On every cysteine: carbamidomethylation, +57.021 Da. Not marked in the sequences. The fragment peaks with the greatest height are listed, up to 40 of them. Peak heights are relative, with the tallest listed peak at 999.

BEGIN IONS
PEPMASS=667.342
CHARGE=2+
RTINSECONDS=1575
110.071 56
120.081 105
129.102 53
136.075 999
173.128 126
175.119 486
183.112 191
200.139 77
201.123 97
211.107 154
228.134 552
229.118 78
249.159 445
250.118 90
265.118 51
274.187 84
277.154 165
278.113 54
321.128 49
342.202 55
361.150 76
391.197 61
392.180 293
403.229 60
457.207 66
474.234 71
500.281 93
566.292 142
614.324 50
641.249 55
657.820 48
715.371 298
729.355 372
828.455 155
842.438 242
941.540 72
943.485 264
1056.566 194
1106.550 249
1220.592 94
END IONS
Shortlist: {"INYTIYYLDR": "99%"}
Elemental formula: C63H92N14O18
Cleavages seen: 8 of 9
From protein: Peptide chain release factor 1 (prfA, B5Y8S6)
Location: 322-331
Measured neutral mass: 1332.669 Da
Peak identities:
imm(Y)	136.075
b2	228.134
y1	175.119
internal IY-CO	249.159
y5	729.355
internal YLD	392.180
y7	943.485
y8	1106.550
y6	842.438
internal IY	277.154
b2-NH3	211.107
y4	566.292
internal LD-CO	201.123
y9	1220.592
internal NY-CO	250.118
internal LD	229.118
a2	200.139
b4-H2O	474.234
b3	391.197
y3	403.229
internal NY	278.113
internal YT	265.118

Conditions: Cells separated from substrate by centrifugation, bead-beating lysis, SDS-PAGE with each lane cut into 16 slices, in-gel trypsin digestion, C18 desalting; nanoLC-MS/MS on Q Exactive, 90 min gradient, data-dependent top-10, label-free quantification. Digest: trypsin. For these measurements the instrument was Q Exactive and fragmentation was done by HCD.